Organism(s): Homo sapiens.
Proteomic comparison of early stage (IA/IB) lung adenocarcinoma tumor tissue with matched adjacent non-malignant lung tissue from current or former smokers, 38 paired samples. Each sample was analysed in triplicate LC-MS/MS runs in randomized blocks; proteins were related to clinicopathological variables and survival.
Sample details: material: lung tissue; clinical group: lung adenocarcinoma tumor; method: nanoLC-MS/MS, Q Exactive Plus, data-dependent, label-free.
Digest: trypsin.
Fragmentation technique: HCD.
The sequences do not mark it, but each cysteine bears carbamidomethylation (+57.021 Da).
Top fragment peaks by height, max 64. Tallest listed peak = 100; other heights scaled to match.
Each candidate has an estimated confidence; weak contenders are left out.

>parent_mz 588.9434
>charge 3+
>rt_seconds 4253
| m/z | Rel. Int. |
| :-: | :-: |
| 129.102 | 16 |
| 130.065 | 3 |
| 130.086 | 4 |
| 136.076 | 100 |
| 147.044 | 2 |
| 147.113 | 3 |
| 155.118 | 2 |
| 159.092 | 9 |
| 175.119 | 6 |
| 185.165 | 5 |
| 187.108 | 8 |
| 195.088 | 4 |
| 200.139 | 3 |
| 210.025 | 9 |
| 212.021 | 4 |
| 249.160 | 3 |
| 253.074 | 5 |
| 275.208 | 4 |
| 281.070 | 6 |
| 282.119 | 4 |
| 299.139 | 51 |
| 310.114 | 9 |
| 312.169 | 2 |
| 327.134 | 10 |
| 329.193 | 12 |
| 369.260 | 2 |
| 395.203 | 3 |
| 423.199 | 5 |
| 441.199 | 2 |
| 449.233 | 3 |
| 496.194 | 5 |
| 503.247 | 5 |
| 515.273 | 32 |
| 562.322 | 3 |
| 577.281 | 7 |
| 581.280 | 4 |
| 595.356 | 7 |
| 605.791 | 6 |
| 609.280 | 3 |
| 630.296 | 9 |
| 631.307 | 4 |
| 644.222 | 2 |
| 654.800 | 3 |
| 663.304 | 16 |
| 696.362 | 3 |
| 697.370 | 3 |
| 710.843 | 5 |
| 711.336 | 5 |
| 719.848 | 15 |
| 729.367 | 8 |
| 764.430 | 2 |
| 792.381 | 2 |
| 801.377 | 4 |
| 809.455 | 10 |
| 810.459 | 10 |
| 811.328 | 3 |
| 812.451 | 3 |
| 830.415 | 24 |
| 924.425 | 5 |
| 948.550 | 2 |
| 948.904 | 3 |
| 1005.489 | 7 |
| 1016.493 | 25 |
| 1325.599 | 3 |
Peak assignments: {"immonium Y": 136.076, "immonium W": 159.092, "y1": 175.119, "internal GH": 195.088, "a2": 299.139, "internal N(deam)GH": 310.114, "y3-NH3": 312.169, "b2": 327.134, "y3": 329.193, "internal LN(deam)GH": 423.199, "internal N(deam)GHW": 496.194, "y4": 515.273, "y9^2+": 577.281, "y10^2+": 605.791, "y5": 630.296, "y11^2+": 663.304, "y12-H2O^2+": 710.843, "y12-NH3^2+": 711.336, "y12^2+": 719.848, "y6": 729.367, "y13^2+": 801.377, "y7": 830.415, "y8": 1016.493, "y11": 1325.599}
Ranking: {"YYLN(deam)GHWTVDWPGR": 0.99}
Modified residues: deamidation on N4
Formula: C84H109N21O22
Monoisotopic mass: 1763.8056 Da
Matched intensity: 68%
Bonds covered: 12 of 13
Organism: Homo sapiens
Residues the ladder does not order: P12-G13